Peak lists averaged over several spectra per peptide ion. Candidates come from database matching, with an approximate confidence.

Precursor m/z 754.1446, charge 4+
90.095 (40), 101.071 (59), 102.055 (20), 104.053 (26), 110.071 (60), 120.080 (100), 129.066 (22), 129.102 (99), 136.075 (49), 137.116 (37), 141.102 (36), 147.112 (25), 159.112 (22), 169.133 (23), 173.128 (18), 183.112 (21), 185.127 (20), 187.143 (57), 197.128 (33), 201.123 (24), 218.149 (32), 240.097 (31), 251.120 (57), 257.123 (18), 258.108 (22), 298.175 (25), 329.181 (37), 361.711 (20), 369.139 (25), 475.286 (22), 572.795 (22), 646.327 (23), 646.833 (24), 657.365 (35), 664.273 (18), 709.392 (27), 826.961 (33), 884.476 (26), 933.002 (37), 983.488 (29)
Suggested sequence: MFQQEVTITAPN(deam)GLHTRPAAQFVKEAK - 90%
Monoisotopic mass: 3012.5491 Da
Species: Escherichia coli
Residues the ladder does not order: M1-E5, V6-A10, G13-V23, K24-E25
Peak identities: 101.071 (immonium Q), 102.055 (immonium E), 104.053 (immonium M), 110.071 (immonium H), 120.080 (immonium F), 129.102 (y1-18), 147.112 (y1), 201.123 (y2-17), 218.149 (y2), 251.120 (a2), 329.181 (y3-18), 475.286 (y4), 664.273 (b5), 826.961 (y15^2), 884.476 (y16^2), 933.002 (y17^2)

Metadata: Sample organism: Escherichia coli. Fragmentation mode: HCD.